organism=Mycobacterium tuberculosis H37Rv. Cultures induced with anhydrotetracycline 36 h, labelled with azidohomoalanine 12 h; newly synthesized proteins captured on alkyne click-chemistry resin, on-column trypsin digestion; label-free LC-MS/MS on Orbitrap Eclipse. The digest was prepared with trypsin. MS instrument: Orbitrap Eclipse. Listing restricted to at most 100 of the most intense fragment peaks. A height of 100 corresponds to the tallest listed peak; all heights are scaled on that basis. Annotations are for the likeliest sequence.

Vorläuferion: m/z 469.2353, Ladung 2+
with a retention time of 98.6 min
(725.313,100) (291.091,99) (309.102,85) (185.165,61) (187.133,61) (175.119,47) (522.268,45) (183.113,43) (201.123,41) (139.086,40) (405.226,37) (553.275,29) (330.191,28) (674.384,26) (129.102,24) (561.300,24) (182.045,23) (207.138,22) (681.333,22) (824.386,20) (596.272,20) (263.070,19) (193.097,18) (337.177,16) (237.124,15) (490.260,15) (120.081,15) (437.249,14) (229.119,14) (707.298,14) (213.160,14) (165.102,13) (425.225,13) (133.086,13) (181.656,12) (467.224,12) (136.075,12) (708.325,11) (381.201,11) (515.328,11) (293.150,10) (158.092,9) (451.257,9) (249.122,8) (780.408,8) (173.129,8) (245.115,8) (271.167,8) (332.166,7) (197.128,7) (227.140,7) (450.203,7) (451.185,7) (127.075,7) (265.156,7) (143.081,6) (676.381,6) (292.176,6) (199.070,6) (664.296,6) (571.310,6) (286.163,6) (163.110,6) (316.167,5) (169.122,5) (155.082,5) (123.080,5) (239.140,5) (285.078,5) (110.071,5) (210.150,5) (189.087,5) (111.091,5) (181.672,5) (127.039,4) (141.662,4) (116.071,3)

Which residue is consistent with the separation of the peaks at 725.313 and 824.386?
Gap of 99.073 observed, consistent with residue mass 99.068 for valine (V).

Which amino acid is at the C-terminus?
The residue is arginine (R).

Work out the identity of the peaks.
175.119 is y1, 467.224 is y3, 596.272 is y4, 725.313 is y5, 824.386 is y6, 213.160 is b2, 158.092 is y1-17, 450.203 is y3-17, 707.298 is y5-18, 185.165 is a2, 136.075 is imm. Y

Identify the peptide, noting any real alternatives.
LVEEYER - 99%

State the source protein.
ATP-dependent RNA helicase DeaD (deaD, P9WH05), residues 411 to 417.